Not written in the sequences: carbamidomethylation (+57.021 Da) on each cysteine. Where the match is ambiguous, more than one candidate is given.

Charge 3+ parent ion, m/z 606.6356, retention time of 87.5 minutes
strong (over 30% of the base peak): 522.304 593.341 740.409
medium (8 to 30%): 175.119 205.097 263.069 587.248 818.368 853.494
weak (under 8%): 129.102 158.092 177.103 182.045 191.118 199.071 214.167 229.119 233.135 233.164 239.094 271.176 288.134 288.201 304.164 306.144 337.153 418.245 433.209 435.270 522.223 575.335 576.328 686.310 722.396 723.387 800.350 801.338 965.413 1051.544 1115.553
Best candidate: FGVENGVDM[Oxidation]IFASFIR - almost certain
Molecular formula: C83H124N20O24S; Calculated mass: 1816.8818 Da; Intensity explained: 88%; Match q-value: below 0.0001; Protein: Pyruvate kinase (DPMN_181123, A0A9D4I507); Residues: 283-298; Taxon: Dreissena polymorpha
Fragment assignments:
175.119	y1
288.201	y2
435.270	y3
522.304	y4
593.341	y5
740.409	y6
853.494	y7
1115.553	y9
205.097	b2
304.164	b3
433.209	b4
818.368	b8
965.413	b9
158.092	y1-NH3
271.176	y2-NH3
418.245	y3-NH3
575.335	y5-H2O
722.396	y6-H2O
723.387	y6-NH3
587.248	b6-NH3
686.310	b7-NH3
800.350	b8-H2O
801.338	b8-NH3
177.103	a2
229.119	internal VE
263.069	internal DM[Oxidation]
288.134	internal FAS-H2O
306.144	internal FAS

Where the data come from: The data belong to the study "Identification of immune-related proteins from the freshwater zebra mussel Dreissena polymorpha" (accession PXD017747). The sample derives from Dreissena polymorpha. Digestion: trypsin. Which instrument? Q Exactive HF.